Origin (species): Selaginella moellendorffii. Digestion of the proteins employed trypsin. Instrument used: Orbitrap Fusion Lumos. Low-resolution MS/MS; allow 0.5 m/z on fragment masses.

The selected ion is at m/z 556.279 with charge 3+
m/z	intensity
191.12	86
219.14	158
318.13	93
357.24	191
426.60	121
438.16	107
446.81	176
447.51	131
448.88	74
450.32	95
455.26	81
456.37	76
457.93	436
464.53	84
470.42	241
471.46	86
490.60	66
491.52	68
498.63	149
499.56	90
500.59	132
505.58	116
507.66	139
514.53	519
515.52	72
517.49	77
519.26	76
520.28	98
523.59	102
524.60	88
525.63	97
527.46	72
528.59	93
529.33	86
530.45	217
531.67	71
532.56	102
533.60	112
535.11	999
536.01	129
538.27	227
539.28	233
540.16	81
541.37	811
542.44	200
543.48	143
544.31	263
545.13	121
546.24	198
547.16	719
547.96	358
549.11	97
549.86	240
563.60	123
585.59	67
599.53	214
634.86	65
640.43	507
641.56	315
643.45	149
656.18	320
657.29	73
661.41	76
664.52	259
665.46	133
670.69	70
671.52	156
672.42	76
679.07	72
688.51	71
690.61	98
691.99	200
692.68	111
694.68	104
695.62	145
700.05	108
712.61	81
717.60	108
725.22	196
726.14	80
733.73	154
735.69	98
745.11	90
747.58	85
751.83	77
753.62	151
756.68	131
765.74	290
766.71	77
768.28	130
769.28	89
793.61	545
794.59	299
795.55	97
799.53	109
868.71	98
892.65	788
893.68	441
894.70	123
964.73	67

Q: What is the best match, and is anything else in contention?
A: HM[+15.9949]GLTDKDIVALSGGH
Reliability: confident, 99%

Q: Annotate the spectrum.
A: y(4) at 357.24, b(8)-H2O++ at 448.88, b(4) at 455.26, b(8)++ at 457.93, y(5) at 470.42, y(5) M+1 at 471.46, b(9)++ at 514.53, b(5)-H2O at 538.27, y(6) at 541.37, y(6) M+1 at 542.44, b(11)++ at 599.53, y(7) at 640.43, b(12)++ at 656.18, y(14)++ at 691.99, y(8) at 753.62, b(15)++ or y(15)-H2O++ at 756.68, y(15)++ at 765.74, b(7) at 799.53

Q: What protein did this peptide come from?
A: L-ascorbate peroxidase (SELMODRAFT_270176, D8QQ91), residues 148 to 163; the same sequence is also encoded elsewhere (other genes: 1).

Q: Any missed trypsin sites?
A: Number missed: 1, directly after K7.

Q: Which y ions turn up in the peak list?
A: y4, y5, y6, y7, y8, y14 and y15.